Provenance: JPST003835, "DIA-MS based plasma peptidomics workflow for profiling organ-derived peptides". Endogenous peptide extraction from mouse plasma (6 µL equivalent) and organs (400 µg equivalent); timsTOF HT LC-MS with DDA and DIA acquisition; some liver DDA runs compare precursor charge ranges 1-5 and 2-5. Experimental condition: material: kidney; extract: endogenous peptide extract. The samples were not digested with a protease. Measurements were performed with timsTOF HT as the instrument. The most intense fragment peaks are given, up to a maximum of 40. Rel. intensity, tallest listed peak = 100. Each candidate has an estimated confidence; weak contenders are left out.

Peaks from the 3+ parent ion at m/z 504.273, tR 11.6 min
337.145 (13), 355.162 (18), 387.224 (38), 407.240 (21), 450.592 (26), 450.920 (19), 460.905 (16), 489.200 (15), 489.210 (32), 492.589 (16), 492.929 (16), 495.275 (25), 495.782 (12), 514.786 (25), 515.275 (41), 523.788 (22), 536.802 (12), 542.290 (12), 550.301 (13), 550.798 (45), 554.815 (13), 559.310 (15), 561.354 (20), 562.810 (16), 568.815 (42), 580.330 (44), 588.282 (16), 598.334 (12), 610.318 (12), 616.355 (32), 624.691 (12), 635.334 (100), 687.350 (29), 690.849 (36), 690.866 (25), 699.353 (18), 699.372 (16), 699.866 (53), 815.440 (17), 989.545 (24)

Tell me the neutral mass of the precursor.
1509.797 Da, obtained as 3 × (m/z − 1.00728).

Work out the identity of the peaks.
489.21	y4
588.28	y5 +V
687.35	y6 +V
815.44	y7 +K
635.33	y11^2
699.35	y12^2 +Q
580.33	b10^2
690.85	y12-17^2
407.24	internal VVHA
561.35	internal PKVVH

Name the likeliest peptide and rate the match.
IQKDNPKVVHAFD 0.99

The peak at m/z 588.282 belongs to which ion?
m/z 588.282 is y5: the last 5 residues (VHAFD), charge 1+.

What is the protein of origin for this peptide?
CDGSH iron-sulfur domain-containing protein 1 (Cisd1, Q91WS0), residues 49 to 61.

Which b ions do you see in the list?
b10.